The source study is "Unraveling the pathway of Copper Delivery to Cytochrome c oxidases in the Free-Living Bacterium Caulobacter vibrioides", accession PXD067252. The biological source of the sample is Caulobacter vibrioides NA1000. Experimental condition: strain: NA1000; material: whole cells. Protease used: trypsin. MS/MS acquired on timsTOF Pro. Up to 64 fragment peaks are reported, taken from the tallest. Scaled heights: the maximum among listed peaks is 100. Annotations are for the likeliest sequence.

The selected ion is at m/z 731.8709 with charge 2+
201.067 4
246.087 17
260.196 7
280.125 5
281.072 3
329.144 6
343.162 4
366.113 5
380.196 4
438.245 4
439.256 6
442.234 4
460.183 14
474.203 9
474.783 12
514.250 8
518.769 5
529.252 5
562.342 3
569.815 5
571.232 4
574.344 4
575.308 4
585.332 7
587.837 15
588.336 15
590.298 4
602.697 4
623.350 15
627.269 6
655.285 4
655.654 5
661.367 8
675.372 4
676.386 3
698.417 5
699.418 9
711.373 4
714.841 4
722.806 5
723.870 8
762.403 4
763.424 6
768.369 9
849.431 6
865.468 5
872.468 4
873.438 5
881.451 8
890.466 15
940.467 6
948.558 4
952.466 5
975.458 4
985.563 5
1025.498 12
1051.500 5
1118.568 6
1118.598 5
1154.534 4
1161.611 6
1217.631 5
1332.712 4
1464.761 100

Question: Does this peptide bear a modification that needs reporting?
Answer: No, none to report.

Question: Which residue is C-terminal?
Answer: K, that is, lysine.

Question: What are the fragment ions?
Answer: 260.20: y(2) +LK, 574.34: y(4) +WQ, 675.37: y(5) +T, 762.40: y(6) +S, 890.47: y(7) +Q, 1118.60: y(9) +DL, 1217.63: y(10) +V, 246.09: b(2) +MN, 460.18: b(4) +VD, 872.47: y(7)-18, 873.44: y(7)-17, 985.56: y(8)-18

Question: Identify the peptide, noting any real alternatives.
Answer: MNVDLQSTWQLK (confident, 99%)

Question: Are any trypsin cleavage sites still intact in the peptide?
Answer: Count: 0.